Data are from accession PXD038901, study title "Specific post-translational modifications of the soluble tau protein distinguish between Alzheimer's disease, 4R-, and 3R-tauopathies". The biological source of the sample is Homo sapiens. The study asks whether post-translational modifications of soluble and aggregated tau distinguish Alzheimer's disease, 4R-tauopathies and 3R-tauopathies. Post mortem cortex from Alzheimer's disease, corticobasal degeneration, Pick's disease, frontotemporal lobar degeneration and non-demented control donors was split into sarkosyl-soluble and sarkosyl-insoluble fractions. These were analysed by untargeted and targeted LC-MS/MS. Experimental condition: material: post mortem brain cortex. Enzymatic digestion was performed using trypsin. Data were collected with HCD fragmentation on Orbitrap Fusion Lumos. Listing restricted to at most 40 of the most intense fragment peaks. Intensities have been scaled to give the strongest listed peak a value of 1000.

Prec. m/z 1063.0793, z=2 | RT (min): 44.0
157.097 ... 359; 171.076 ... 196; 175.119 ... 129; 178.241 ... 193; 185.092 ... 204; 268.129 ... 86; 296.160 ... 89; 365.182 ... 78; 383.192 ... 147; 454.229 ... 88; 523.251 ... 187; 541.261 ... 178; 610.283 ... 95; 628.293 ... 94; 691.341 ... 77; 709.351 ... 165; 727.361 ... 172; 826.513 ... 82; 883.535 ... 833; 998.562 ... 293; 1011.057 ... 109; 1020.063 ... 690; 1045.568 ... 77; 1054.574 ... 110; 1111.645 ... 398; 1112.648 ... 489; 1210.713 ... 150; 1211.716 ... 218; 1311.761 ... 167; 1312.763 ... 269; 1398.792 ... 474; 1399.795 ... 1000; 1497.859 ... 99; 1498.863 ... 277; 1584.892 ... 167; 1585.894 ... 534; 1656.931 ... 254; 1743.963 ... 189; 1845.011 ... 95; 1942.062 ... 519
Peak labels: {"y1": 175.119, "y7": 826.513, "y8": 883.535, "y9": 998.562, "y10": 1111.645, "y11": 1210.713, "y12": 1311.761, "y13": 1398.792, "y14": 1497.859, "y15": 1584.892, "b2": 185.092, "b4": 383.192, "b6": 541.261, "b7": 628.293, "b8": 727.361, "y20-NH3²⁺": 1011.057, "b4-H2O": 365.182, "b6-H2O": 523.251, "b7-H2O": 610.283, "b8-H2O": 709.351, "a2": 157.097, "int(PPT)": 296.160, "int(PPTSA)": 454.229, "y10+i": 1112.648, "y11+i": 1211.716}
Proposed peptides:
1. SPPTSASVSTVIDGPTQILVR (confident)
Mods: none; Molecular formula: C92H157N25O32; Mass error: +0.7 ppm; Intensity explained: 54%; Bond coverage: 12 of 20; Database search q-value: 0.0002